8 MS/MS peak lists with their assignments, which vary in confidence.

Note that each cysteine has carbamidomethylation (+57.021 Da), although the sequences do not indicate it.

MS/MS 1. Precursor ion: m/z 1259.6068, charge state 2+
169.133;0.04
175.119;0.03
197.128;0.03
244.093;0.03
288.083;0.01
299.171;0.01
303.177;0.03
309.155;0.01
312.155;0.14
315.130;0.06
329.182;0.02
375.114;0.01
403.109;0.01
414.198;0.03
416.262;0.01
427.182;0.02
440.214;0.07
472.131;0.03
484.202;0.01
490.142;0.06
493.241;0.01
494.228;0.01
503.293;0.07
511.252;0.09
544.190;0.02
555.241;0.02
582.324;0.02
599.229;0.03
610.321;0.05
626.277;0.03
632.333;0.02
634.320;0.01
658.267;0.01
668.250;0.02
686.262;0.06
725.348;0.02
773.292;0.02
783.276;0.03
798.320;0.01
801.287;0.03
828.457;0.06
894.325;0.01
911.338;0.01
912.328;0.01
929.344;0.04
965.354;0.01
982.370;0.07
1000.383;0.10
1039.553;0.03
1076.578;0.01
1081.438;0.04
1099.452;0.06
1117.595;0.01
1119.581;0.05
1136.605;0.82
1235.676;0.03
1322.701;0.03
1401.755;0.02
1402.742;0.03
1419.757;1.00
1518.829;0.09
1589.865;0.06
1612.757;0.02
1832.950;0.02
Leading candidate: SDGDDPVDQAVPSVPPNPVESLGAR
Conf.: very strong, 99%
Monoisotopic mass: 2517.1983 Da
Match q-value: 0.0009
Neutral mass: 2517.199 Da
Peak labels: int(PV-CO) = 169.133, y(1) = 175.119, int(PV) = 197.128, int(DQ) = 244.093, int(DGD) = 288.083, int(QAV) = 299.171, y(3) = 303.177, int(PPN) = 309.155, int(DPV) = 312.155, int(DQA) = 315.130, int(SLGA) = 329.182, b(4) = 375.114, int(DGDD) = 403.109, int(VDQA) = 414.198, y(4) = 416.262, int(DDPV) = 427.182, int(PVDQ) = 440.214, b(5)-H2O = 472.131, b(5) = 490.142, y(5) = 503.293, int(PVDQA) = 511.252, int(PVDQAV) = 610.321, y(6) = 632.333, int(PPNPVE) = 634.320, a(7) = 658.267, b(7)-H2O = 668.250, b(7) = 686.262, a(8) = 773.292, b(8)-H2O = 783.276, b(8) = 801.287, y(8) = 828.457, b(9)-H2O = 911.338, b(9)-NH3 = 912.328, b(9) = 929.344, b(10)-H2O = 982.370, b(10) = 1000.383, y(10) = 1039.553, b(11)-H2O = 1081.438, b(11) = 1099.452, y(11)-NH3 = 1119.581, y(11) = 1136.605, y(12) = 1235.676, y(13) = 1322.701, y(14)-H2O = 1401.755, y(14)-NH3 = 1402.742, y(14) = 1419.757, y(15) = 1518.829, y(16) = 1589.865, y(18) = 1832.950

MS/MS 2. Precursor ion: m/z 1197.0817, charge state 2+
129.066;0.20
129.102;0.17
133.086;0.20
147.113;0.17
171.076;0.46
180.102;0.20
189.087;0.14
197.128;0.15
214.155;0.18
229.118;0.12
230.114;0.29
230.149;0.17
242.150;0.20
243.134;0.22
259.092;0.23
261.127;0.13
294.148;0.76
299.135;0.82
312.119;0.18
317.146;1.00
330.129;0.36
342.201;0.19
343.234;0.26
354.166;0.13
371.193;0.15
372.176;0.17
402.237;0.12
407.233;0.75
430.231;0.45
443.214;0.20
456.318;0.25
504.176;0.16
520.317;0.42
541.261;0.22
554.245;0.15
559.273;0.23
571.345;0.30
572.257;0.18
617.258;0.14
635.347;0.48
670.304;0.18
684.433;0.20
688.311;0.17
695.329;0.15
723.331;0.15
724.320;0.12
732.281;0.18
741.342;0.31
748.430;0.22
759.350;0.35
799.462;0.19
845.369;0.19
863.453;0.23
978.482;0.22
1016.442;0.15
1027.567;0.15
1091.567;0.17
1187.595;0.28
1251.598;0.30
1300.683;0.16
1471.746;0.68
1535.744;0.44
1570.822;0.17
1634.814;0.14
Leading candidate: STQIEEAVGNLCLDDIDILM[Oxidation]K
Conf.: very strong, 99%
Monoisotopic mass: 2392.1502 Da
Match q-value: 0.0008
Neutral mass: 2392.149 Da
Peak labels: y(1)-H2O = 129.102, y(1) = 147.113, b(2)-H2O = 171.076, b(2) = 189.087, int(QI-CO) = 214.155, int(LD) = 229.118, int(TQ) = 230.114, y(2)-CH4SO = 230.149, int(QI) = 242.150, int(IE) = 243.134, int(EE) = 259.092, int(LM[Oxidation]) = 261.127, y(2) = 294.148, b(3)-H2O = 299.135, int(EEA-H2O) = 312.119, b(3) = 317.146, int(EEA) = 330.129, int(IDI) = 342.201, y(3)-CH4SO = 343.234, int(IEE-H2O) = 354.166, int(QIE) = 371.193, int(IEE) = 372.176, a(4) = 402.237, y(3) = 407.233, b(4) = 430.231, int(IEEA) = 443.214, y(4)-CH4SO = 456.318, int(CLDD) = 504.176, y(4) = 520.317, b(5)-H2O = 541.261, b(5) = 559.273, y(5)-CH4SO = 571.345, y(5) = 635.347, b(6)-H2O = 670.304, y(6)-CH4SO = 684.433, b(6) = 688.311, b(7)-H2O = 741.342, y(6) = 748.430, b(7) = 759.350, y(7) = 863.453, y(8) = 978.482, y(9)-CH4SO = 1027.567, y(9) = 1091.567, y(10)-CH4SO = 1187.595, y(10) = 1251.598, y(11)-CH4SO = 1300.683, y(13)-CH4SO = 1471.746, y(13) = 1535.744, y(14)-CH4SO = 1570.822, y(14) = 1634.814

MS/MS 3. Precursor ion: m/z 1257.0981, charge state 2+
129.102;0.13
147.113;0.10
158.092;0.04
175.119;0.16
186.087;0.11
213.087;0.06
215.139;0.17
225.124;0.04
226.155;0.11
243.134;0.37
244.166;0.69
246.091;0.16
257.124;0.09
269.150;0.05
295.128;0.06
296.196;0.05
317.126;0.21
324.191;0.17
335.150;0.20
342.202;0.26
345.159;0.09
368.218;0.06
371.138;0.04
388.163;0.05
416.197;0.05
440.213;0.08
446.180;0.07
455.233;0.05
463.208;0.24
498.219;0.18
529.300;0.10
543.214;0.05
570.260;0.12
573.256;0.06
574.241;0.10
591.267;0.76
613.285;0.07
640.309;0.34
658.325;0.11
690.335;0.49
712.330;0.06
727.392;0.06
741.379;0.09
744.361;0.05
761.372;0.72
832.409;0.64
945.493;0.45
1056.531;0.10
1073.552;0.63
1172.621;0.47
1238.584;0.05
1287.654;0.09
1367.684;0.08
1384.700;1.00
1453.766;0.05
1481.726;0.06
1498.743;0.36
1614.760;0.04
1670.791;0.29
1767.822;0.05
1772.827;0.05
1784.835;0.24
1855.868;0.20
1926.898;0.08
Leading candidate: ELVMNAANGDNPDVQLAAVQQCR
Conf.: very strong, 99%
Monoisotopic mass: 2512.1799 Da
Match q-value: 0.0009
Neutral mass: 2512.182 Da
Peak labels: y(1)-NH3 = 158.092, y(1) = 175.119, int(NA) = 186.087, int(PD) = 213.087, a(2) = 215.139, b(2)-H2O = 225.124, b(2) = 243.134, int(MN) = 246.091, int(QQ) = 257.124, int(MNA) = 317.126, b(3)-H2O = 324.191, y(2) = 335.150, b(3) = 342.202, int(VMN) = 345.159, int(MNAA) = 388.163, int(VMNA) = 416.197, int(PDVQ) = 440.213, y(3)-NH3 = 446.180, b(4)-H2O = 455.233, y(3) = 463.208, b(5)-NH3 = 570.260, y(4)-H2O = 573.256, y(4)-NH3 = 574.241, y(4) = 591.267, b(6)-H2O = 640.309, b(6) = 658.325, y(5) = 690.335, b(7)-NH3 = 712.330, y(6) = 761.372, y(7) = 832.409, y(8) = 945.493, y(9)-NH3 = 1056.531, y(9) = 1073.552, y(10) = 1172.621, y(11) = 1287.654, y(12)-NH3 = 1367.684, y(12) = 1384.700, y(13)-NH3 = 1481.726, y(13) = 1498.743, y(15) = 1670.791, y(16)-NH3 = 1767.822, y(16) = 1784.835, y(17) = 1855.868, y(18) = 1926.898

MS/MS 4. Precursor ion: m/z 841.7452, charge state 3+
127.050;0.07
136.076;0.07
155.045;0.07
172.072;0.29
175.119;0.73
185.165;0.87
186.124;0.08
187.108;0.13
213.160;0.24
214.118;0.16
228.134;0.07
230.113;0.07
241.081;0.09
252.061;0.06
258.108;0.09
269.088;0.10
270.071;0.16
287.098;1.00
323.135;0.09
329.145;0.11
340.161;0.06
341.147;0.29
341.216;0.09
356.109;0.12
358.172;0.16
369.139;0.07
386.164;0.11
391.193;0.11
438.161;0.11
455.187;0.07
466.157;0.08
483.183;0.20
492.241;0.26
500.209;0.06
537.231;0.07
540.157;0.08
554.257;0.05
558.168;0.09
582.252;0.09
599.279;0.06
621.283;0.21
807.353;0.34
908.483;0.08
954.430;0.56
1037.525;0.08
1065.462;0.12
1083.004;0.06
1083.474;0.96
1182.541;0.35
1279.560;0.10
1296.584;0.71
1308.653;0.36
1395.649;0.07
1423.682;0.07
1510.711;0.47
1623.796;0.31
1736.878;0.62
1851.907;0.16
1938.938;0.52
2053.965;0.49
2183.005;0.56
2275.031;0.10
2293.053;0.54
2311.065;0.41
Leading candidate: LVQEDSDLISDRDETGAYLIDR
Conf.: very strong, 99%
Monoisotopic mass: 2522.2136 Da
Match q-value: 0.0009
Neutral mass: 2522.214 Da
Peak labels: immonium Y = 136.076, y(1) = 175.119, a(2) = 185.165, b(2) = 213.160, int(VQ) = 228.134, int(TGA) = 230.113, int(QE) = 258.108, b(3) = 341.216, y(8) = 908.483, y(9) = 1037.525, y(19)-H2O++ = 1083.004, y(11) = 1308.653, y(12) = 1423.682, y(13) = 1510.711, y(14) = 1623.796, y(15) = 1736.878, y(16) = 1851.907, y(17) = 1938.938, y(18) = 2053.965, y(19) = 2183.005, y(20)-H2O = 2293.053, y(20) = 2311.065

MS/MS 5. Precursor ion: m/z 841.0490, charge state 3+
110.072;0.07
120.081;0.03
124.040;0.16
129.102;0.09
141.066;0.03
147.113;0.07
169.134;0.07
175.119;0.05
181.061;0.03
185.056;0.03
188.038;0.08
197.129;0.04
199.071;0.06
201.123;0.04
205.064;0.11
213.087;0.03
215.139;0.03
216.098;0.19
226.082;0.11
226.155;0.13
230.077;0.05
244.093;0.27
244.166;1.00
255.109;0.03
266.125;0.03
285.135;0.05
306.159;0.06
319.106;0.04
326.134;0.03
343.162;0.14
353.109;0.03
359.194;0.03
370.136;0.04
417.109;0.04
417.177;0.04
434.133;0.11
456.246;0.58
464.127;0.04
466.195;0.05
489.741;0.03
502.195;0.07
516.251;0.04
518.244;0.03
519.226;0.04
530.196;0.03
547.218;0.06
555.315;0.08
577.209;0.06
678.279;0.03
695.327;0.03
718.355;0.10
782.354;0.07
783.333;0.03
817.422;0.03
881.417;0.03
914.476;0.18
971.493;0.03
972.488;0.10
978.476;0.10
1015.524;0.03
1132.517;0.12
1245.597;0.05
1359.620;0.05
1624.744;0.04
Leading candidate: NEVTLEFHQNDDTPVSLM[Oxidation]EMR
Conf.: strong, 85%
Monoisotopic mass: 2520.1261 Da
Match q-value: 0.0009
Neutral mass: 2520.125 Da
Peak labels: immonium H = 110.072, immonium F = 120.081, y(1) = 175.119, a(2) = 216.098, b(2)-H2O = 226.082, b(2) = 244.093, y(2) = 306.159, b(3)-NH3 = 326.134, b(3) = 343.162, y(8)++ = 489.741, y(4)-CH4SO = 518.244, y(5) = 695.327, y(6)-CH4SO = 718.355, y(6) = 782.354, y(7)-CH4SO = 817.422, y(7) = 881.417, y(8)-CH4SO = 914.476, y(8) = 978.476, y(9)-CH4SO = 1015.524, y(12)-CH4SO = 1359.620, y(14)-CH4SO = 1624.744

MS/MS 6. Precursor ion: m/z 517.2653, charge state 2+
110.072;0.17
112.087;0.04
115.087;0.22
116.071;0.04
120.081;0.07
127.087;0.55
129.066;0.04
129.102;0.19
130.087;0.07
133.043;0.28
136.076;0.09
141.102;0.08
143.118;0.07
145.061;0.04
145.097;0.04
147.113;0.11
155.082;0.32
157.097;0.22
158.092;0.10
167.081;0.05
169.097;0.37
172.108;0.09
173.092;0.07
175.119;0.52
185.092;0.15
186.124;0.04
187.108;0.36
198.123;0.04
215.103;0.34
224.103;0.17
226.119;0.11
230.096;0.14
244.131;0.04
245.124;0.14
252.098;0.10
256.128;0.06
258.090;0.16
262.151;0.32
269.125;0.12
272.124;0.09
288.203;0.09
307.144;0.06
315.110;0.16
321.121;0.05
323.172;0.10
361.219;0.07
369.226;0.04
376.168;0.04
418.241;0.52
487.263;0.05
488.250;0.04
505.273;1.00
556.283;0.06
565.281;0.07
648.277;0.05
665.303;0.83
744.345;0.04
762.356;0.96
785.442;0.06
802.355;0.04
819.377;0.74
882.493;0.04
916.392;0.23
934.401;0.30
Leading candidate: SPAEIELM[Oxidation]K
Conf.: weak, 45%
Close rivals: TLQGEGSVSR (very weak, 10%)
Neutral mass: 1032.516 Da
Peak labels (best match): y(1)-H2O = 129.102, y(1)-NH3 = 130.087, y(1) = 147.113, a(2) = 157.097, b(2)-H2O = 167.081, b(2) = 185.092, b(3) = 256.128, y(7)-CH4SO = 785.442, y(8)-CH4SO = 882.493

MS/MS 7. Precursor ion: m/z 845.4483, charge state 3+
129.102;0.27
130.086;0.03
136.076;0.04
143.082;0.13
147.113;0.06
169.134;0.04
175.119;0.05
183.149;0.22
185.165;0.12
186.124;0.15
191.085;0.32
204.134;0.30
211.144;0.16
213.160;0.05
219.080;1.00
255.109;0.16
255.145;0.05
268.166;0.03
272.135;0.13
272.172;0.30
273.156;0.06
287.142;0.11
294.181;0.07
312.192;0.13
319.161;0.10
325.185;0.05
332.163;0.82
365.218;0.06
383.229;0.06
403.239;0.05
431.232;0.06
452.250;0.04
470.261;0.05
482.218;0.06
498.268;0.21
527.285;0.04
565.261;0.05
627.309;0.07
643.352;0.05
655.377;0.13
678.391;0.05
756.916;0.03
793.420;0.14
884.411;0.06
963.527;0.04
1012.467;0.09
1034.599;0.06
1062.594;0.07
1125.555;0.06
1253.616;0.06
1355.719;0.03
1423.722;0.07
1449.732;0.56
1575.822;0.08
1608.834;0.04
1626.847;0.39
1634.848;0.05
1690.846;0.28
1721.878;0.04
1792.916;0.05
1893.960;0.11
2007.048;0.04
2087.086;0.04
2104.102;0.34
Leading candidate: SMLVPLTASGKPVQIQQEEPEPR
Conf.: very strong, 99%
Monoisotopic mass: 2533.3210 Da
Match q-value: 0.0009
Neutral mass: 2533.323 Da
Peak labels: y(1) = 175.119, int(PL-CO) = 183.149, int(LV-CO) = 185.165, int(GK) = 186.124, a(2) = 191.085, int(PL) = 211.144, int(LV) = 213.160, b(2) = 219.080, y(2)-NH3 = 255.145, y(2) = 272.172, int(SGK) = 273.156, int(PLT-H2O) = 294.181, int(PLT) = 312.192, int(PVQ) = 325.185, b(3) = 332.163, int(PLTA) = 383.229, a(4) = 403.239, b(4) = 431.232, int(PLTAS) = 470.261, y(4) = 498.268, int(PLTASG) = 527.285, y(5) = 627.309, y(7) = 884.411, y(8) = 1012.467, y(9) = 1125.555, y(10) = 1253.616, y(12) = 1449.732, y(14) = 1634.848, y(15) = 1721.878, y(16) = 1792.916, y(17) = 1893.960, y(18) = 2007.048, y(19)-NH3 = 2087.086, y(19) = 2104.102

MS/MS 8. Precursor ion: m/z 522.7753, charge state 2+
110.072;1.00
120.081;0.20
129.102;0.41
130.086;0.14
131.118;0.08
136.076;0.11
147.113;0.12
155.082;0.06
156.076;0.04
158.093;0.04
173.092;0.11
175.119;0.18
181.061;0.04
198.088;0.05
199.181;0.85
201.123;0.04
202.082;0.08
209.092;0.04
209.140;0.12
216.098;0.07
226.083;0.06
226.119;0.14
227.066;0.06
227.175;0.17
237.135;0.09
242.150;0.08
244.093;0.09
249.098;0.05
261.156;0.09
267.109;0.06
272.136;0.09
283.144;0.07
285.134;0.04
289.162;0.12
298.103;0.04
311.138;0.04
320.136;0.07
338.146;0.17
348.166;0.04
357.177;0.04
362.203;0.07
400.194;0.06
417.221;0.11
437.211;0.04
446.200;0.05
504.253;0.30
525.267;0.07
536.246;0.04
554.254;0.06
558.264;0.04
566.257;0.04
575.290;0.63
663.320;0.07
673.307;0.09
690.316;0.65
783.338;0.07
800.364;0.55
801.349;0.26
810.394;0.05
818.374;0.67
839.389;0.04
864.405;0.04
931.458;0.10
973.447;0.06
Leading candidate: LLQDASQNR
Conf.: very strong, 99%
Monoisotopic mass: 1043.5360 Da
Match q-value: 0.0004
Neutral mass: 1043.536 Da
Peak labels: y(1)-NH3 = 158.093, y(1) = 175.119, int(SQ-H2O) = 198.088, a(2) = 199.181, int(SQ) = 216.098, b(2) = 227.175, int(LQ) = 242.150, int(QD) = 244.093, y(2)-NH3 = 272.136, y(2) = 289.162, int(LQD) = 357.177, y(3)-NH3 = 400.194, y(3) = 417.221, y(4) = 504.253, y(5)-NH3 = 558.264, y(5) = 575.290, y(6) = 690.316, y(7)-H2O = 800.364, y(7)-NH3 = 801.349, y(7) = 818.374, y(8) = 931.458

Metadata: Species listed for the study: Spodoptera frugiperda and Trichoplusia ni. Proteogenomic resource study building genome assemblies and gene predictions for the insect cell lines Sf21 (Spodoptera frugiperda) and High Five (Trichoplusia ni). Deep proteomes of each cell line were acquired to validate predicted genes; there is no experimental treatment. The proteins had been digested by trypsin. Charge deconvolution was applied to those fragments whose charge was readable.